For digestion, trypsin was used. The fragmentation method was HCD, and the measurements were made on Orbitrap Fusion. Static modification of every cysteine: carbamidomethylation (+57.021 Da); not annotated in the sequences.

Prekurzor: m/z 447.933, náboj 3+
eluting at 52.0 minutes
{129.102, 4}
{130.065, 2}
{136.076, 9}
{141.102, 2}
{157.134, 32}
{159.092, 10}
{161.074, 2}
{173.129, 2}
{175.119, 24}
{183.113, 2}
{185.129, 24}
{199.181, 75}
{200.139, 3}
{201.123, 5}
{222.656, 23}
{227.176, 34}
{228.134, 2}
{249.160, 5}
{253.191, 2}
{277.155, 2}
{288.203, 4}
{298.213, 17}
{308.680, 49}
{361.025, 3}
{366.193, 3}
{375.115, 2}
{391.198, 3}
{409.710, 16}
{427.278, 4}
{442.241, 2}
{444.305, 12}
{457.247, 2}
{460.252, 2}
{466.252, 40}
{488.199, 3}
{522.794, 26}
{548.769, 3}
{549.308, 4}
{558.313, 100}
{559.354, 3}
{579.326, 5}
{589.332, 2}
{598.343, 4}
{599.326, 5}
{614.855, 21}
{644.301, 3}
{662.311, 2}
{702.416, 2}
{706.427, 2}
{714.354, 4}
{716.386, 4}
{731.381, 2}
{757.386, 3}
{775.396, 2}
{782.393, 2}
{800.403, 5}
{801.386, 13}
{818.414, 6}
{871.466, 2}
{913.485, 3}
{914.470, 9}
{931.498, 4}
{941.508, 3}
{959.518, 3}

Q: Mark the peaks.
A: 157.13 (int. LA-CO) | 173.13 (int. LS-CO) | 175.12 (y1) | 183.11 (int. LS-H2O) | 185.13 (int. LA) | 199.18 (a2) | 201.12 (int. LS) | 222.66 (y3^2) | 227.18 (b2) | 298.21 (b3) | 308.68 (y5^2) | 366.19 (y6^2) | 375.12 (int. SDGD) | 409.71 (y7^2) | 427.28 (y3-NH3) | 442.24 (int. GDLR) | 444.31 (y3) | 457.25 (y8-H2O^2) | 466.25 (y8^2) | 522.79 (y9^2) | 549.31 (y10-H2O^2) | 558.31 (y10^2) | 598.34 (y5-H2O) | 599.33 (y5-NH3) | 614.86 (y11^2) | 714.35 (y6-NH3) | 731.38 (y6) | 800.40 (y7-H2O) | 801.39 (y7-NH3) | 818.41 (y7) | 913.49 (y8-H2O) | 914.47 (y8-NH3) | 931.50 (y8)

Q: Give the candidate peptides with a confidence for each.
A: LLAILSDGDLRR (99%)

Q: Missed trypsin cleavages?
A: 1 (after R11).